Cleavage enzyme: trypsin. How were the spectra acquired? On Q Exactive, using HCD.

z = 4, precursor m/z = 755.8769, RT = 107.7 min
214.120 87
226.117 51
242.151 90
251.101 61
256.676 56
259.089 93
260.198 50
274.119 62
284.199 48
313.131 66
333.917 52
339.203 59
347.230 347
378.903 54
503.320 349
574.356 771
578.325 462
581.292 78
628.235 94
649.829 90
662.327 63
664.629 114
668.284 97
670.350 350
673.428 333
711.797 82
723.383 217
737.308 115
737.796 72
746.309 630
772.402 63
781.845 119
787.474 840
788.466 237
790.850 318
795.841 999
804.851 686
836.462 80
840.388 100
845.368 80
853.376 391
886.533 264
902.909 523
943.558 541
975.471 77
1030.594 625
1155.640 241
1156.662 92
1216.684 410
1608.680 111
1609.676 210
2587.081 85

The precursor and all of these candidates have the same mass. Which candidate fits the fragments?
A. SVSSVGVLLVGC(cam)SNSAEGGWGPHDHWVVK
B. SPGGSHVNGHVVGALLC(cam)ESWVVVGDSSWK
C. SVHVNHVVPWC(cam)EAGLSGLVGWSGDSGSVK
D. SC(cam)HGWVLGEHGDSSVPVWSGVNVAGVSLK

Answer: D, SC(cam)HGWVLGEHGDSSVPVWSGVNVAGVSLK. Ion types: b and y; matched: 0 for A, 0 for B, 0 for C and 18 for D.

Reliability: 99%
Annotation:
* 214.120 = VN internal
* 260.198 = y2
* 274.119 = WS internal
* 347.230 = y3
* 503.320 = y5
* 574.356 = y6
* 628.235 = b5
* 668.284 = b12(2+)
* 673.428 = y7
* 711.797 = b13(2+)
* 746.309 = b14-18(2+)
* 787.474 = y8
* 795.841 = b15-18(2+)
* 804.851 = b15(2+)
* 840.388 = b7
* 853.376 = b16(2+)
* 886.533 = y9
* 902.909 = b17(2+)
* 943.558 = y10
* 1030.594 = y11
* 1216.684 = y12
* 1608.680 = b15
* 1609.676 = b15 isotope